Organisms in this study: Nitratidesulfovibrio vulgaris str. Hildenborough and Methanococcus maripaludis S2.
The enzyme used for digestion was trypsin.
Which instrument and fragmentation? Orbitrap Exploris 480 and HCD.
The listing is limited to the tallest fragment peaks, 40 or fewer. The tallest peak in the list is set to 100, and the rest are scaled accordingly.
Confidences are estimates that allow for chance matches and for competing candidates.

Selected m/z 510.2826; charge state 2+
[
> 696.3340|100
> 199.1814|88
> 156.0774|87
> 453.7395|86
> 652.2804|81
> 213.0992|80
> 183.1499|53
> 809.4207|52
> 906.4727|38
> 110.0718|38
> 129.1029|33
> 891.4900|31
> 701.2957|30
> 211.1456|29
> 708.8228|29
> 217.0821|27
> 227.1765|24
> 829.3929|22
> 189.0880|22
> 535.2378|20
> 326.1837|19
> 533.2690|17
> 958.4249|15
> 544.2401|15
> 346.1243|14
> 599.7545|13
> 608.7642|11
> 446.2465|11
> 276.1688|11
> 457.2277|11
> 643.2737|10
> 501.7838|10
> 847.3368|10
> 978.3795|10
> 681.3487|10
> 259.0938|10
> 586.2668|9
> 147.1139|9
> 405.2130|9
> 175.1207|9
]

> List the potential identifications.
IPIYQETR
How sure: 0.99
Alternatives: none found

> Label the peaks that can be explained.
175.12: y(1), 183.15: a(2), 211.15: b(2), 276.17: y(2), 405.21: y(3), 453.74: y(7)++, 533.27: y(4), 696.33: y(5), 809.42: y(6), 906.47: y(7)
Further peaks fit a co-eluting peptide: ILSEEEKDEMIGH/3 at m/z 510.58, with 156.08: y(1), 213.10: y(2), 227.18: b(2), 326.18: y(3), 457.23: y(4), 586.27: y(5), 701.30: y(6), 829.39: y(7)